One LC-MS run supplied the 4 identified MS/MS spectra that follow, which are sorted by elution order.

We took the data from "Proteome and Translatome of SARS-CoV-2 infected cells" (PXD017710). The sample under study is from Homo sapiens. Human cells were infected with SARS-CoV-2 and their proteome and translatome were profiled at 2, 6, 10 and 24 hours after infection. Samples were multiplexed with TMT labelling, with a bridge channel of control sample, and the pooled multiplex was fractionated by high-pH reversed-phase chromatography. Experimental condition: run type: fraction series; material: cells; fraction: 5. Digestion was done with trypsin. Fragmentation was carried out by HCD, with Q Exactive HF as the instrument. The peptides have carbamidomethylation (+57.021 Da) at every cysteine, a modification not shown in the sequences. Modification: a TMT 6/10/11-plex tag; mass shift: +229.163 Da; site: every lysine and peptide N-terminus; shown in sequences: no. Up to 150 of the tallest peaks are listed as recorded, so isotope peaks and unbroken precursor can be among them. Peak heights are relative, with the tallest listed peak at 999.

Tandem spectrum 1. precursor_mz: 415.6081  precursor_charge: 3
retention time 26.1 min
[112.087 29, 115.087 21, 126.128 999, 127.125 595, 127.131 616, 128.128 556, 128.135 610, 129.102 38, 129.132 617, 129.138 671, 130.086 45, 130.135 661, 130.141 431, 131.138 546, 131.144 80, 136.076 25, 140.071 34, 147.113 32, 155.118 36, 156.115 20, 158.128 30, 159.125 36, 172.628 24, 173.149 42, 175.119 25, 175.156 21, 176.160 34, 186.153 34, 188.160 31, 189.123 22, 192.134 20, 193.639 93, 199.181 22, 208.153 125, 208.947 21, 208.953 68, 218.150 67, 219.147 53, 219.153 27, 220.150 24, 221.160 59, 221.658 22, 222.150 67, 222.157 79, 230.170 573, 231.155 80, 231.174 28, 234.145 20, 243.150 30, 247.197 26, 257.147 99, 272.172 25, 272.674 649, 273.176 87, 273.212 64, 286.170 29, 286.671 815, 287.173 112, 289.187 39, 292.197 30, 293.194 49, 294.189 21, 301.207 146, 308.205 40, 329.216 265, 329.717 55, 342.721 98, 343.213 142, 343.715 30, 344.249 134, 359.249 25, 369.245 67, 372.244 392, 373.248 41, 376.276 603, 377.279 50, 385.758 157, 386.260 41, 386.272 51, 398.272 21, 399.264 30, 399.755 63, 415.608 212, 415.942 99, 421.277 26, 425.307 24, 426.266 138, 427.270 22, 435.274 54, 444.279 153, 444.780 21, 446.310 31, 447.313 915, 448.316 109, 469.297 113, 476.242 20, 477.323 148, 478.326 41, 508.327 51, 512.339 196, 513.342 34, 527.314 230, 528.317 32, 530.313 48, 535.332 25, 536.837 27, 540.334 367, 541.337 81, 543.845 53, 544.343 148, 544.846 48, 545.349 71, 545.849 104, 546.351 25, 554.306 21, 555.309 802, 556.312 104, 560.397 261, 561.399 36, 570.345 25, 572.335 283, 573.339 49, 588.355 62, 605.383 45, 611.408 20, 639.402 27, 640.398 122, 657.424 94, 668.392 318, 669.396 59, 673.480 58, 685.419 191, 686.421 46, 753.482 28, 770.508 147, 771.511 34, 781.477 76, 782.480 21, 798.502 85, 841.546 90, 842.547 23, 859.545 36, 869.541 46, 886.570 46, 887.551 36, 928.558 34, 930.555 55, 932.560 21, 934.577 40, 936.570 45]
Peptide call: RGEIIAK
Confidence in the match: 0.99
Bond coverage: 6 of 6
Taxon: Homo sapiens
Matched peaks: 112.087: R-NH3 immonium; 126.128: reporter ion; 127.125: reporter ion; 127.131: reporter ion; 128.128: reporter ion; 128.135: reporter ion; 129.132: reporter ion; 129.138: reporter ion; 130.135: reporter ion; 130.141: reporter ion; 131.138: reporter ion; 131.144: reporter ion; 193.639: b1++; 222.150: b2++; 230.170: intact tag; 231.174: intact tag iso1; 286.671: b3++; 287.173: b3++ iso1; 343.213: b4++; 343.715: b4++ iso1; 359.249: y1-NH3+; 376.276: y1+; 377.279: y1+ iso1; 386.272: b1+; 399.755: b5++; 415.608: precursor+++; 415.942: precursor+++ iso1; 426.266: b2-NH3+; 427.270: b2-NH3+ iso1; 435.274: b6++; 447.313: y2+; 448.316: y2+ iso1; 544.343: a3+; 545.349: a3+ iso1; 546.351: a3+ iso2; 555.309: b3-NH3+; 556.312: b3-NH3+ iso1; 560.397: y3+; 561.399: y3+ iso1; 572.335: b3+; 573.339: b3+ iso1; 657.424: a4+; 668.392: b4-NH3+; 669.396: b4-NH3+ iso1; 673.480: y4+; 685.419: b4+; 686.421: b4+ iso1; 770.508: a5+; 771.511: a5+ iso1; 781.477: b5-NH3+; 782.480: b5-NH3+ iso1; 798.502: b5+; 841.546: a6+; 842.547: a6+ iso1; 859.545: y6+; 869.541: b6+

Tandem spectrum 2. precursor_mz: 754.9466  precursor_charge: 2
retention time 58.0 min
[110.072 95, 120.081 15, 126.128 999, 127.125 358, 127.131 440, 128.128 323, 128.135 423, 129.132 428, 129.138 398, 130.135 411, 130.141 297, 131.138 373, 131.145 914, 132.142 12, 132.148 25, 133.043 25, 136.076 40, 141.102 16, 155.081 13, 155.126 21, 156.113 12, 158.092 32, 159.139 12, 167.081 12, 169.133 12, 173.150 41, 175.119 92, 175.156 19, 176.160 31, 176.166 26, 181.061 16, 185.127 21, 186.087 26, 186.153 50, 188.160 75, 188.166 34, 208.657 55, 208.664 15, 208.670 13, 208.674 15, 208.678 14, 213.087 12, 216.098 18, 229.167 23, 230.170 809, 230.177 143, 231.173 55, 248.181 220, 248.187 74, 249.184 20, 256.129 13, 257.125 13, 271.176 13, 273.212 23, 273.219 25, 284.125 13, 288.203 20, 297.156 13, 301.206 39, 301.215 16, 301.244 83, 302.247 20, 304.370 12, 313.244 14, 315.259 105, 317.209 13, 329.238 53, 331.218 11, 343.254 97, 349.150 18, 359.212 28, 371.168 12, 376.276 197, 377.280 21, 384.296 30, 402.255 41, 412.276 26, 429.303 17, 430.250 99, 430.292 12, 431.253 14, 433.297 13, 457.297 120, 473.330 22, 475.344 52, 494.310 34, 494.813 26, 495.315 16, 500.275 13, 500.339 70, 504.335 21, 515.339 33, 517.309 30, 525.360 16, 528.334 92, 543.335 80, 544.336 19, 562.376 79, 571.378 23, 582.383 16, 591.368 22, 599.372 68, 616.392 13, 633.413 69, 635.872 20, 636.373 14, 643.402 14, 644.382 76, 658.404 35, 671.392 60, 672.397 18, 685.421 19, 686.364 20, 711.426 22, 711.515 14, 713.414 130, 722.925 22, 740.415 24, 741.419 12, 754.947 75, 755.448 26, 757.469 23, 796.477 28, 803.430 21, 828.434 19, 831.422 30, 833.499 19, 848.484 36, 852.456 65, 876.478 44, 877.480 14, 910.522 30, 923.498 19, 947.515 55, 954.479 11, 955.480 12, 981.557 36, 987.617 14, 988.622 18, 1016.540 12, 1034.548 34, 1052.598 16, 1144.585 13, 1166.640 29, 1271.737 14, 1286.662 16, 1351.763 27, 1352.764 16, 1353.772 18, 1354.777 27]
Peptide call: INAANYASVK
Confidence in the match: 0.99
Bond coverage: 9 of 9
Taxon: Homo sapiens
Matched peaks: 126.128: reporter ion; 127.125: reporter ion; 127.131: reporter ion; 128.128: reporter ion; 128.135: reporter ion; 129.132: reporter ion; 129.138: reporter ion; 130.135: reporter ion; 130.141: reporter ion; 131.138: reporter ion; 131.145: reporter ion; 132.142: reporter ion iso1; 132.148: reporter ion iso1; 136.076: Y immonium; 230.170: intact tag; 231.173: intact tag iso1; 257.125: NAA internal; 315.259: a1+; 343.254: b1+; 349.150: ANY internal; 371.168: NAAN internal; 376.276: y1+; 377.280: y1+ iso1; 429.303: a2+; 457.297: b2+; 475.344: y2+; 500.339: a3+; 528.334: b3+; 562.376: y3+; 571.378: a4+; 599.372: b4+; 616.392: y4-NH3+; 633.413: y4+; 685.421: a5+; 713.414: b5+; 754.947: precursor++; 755.448: precursor++ iso1; 796.477: y5+; 848.484: a6+; 876.478: b6+; 877.480: b6+ iso1; 910.522: y6+; 947.515: b7+; 981.557: y7+; 1016.540: b8-H2O+; 1034.548: b8+; 1052.598: y8+; 1166.640: y9+

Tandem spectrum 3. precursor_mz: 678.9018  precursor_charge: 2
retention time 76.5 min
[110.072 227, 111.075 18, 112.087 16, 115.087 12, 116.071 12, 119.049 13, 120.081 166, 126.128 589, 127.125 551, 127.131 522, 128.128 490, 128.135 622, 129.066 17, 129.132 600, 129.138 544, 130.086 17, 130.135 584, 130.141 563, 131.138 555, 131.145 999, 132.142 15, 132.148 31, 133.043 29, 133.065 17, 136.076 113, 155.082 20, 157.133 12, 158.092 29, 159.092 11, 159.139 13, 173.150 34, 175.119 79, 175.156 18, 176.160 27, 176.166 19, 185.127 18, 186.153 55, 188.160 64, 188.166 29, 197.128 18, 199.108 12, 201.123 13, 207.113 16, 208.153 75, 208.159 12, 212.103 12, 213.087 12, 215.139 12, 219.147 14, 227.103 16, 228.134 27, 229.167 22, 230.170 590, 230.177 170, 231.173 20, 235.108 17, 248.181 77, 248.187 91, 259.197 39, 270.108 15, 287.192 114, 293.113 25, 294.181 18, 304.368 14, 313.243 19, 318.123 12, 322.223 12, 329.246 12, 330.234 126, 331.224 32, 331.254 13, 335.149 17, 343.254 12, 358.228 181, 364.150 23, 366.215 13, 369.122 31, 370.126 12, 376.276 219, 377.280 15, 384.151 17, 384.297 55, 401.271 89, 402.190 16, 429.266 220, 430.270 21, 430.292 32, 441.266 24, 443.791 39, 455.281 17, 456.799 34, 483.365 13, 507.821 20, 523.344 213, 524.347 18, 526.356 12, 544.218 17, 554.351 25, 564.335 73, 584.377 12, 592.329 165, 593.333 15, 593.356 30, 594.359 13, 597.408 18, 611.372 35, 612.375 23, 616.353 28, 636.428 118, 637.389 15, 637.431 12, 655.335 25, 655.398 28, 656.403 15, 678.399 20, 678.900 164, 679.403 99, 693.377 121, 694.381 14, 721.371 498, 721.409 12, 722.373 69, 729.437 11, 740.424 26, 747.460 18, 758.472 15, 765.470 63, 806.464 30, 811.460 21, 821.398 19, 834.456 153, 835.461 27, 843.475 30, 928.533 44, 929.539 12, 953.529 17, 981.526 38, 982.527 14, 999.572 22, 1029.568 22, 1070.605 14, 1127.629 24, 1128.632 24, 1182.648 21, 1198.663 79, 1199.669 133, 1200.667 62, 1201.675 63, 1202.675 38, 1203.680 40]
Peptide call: GAAYEIFK
Confidence in the match: 0.99
Bond coverage: 7 of 7
Taxon: Homo sapiens
Matched peaks: 120.081: F immonium; 126.128: reporter ion; 127.125: reporter ion; 127.131: reporter ion; 128.128: reporter ion; 128.135: reporter ion; 129.132: reporter ion; 129.138: reporter ion; 130.135: reporter ion; 130.141: reporter ion; 131.138: reporter ion; 131.145: reporter ion; 132.142: reporter ion iso1; 132.148: reporter ion iso1; 136.076: Y immonium; 207.113: AY-CO internal; 230.170: intact tag; 231.173: intact tag iso1; 235.108: AY internal; 259.197: a1+; 287.192: b1+; 293.113: YE internal; 330.234: a2+; 358.228: b2+; 364.150: AYE internal; 376.276: y1+; 377.280: y1+ iso1; 401.271: a3+; 429.266: b3+; 430.270: b3+ iso1; 523.344: y2+; 524.347: y2+ iso1; 564.335: a4+; 592.329: b4+; 593.333: b4+ iso1; 636.428: y3+; 637.431: y3+ iso1; 678.900: precursor++; 679.403: precursor++ iso1; 693.377: a5+; 694.381: a5+ iso1; 721.371: b5+; 722.373: b5+ iso1; 747.460: y4-H2O+; 765.470: y4+; 806.464: a6+; 834.456: b6+; 835.461: b6+ iso1; 928.533: y5+; 929.539: y5+ iso1; 953.529: a7+; 981.526: b7+; 982.527: b7+ iso1; 999.572: y6+; 1070.605: y7+

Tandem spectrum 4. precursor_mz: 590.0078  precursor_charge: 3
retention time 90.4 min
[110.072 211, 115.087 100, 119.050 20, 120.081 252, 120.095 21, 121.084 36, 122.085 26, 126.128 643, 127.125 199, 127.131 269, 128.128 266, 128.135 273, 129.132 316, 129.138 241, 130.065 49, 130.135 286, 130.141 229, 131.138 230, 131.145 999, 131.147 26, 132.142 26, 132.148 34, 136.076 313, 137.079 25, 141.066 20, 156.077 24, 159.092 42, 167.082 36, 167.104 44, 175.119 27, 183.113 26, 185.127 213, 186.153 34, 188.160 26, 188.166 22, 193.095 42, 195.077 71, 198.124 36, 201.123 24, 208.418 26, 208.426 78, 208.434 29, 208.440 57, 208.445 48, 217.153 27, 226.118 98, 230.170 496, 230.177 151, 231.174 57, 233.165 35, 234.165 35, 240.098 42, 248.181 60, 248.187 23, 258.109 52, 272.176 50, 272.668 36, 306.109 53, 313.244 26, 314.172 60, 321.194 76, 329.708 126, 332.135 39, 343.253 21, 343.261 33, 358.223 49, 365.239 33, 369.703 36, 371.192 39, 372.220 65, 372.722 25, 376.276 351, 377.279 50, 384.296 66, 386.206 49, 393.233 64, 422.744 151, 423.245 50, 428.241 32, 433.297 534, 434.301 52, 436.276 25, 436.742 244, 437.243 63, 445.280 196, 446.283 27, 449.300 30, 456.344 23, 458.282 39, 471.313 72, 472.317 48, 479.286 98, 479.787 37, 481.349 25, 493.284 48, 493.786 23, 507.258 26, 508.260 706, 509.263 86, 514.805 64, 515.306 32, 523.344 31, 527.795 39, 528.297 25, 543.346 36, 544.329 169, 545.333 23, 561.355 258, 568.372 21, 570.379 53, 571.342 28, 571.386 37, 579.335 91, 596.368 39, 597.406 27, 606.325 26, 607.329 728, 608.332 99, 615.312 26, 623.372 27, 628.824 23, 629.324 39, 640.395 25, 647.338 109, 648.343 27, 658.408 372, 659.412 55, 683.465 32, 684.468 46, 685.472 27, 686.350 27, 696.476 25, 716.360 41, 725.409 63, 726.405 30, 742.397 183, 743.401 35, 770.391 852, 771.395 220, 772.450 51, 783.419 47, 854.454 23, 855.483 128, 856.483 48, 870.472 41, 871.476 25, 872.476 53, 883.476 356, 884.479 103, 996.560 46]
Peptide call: YDVYLINPQGK
Confidence in the match: 0.99
Bond coverage: 10 of 10
Taxon: Homo sapiens
Matched peaks: 126.128: reporter ion; 127.125: reporter ion; 127.131: reporter ion; 128.128: reporter ion; 128.135: reporter ion; 129.132: reporter ion; 129.138: reporter ion; 130.135: reporter ion; 130.141: reporter ion; 131.138: reporter ion; 131.145: reporter ion; 131.147: reporter ion; 132.142: reporter ion iso1; 132.148: reporter ion iso1; 136.076: Y immonium; 137.079: Y immonium iso1; 198.124: PQ-CO internal; 217.153: y2++; 226.118: PQ internal; 230.170: intact tag; 231.174: intact tag iso1; 272.668: y3-NH3++; 321.194: y4-NH3++; 329.708: y4++; 365.239: a1+; 376.276: y1+; 377.279: y1+ iso1; 393.233: b1+; 433.297: y2+; 434.301: y2+ iso1; 508.260: b2+; 509.263: b2+ iso1; 543.346: y3-H2O+; 544.329: y3-NH3+; 545.333: y3-NH3+ iso1; 561.355: y3+; 579.335: a3+; 607.329: b3+; 608.332: b3+ iso1; 640.395: y4-H2O+; 658.408: y4+; 659.412: y4+ iso1; 742.397: a4+; 743.401: a4+ iso1; 770.391: b4+; 771.395: b4+ iso1; 772.450: y5+; 855.483: a5+; 856.483: a5+ iso1; 883.476: b5+; 884.479: b5+ iso1; 996.560: b6+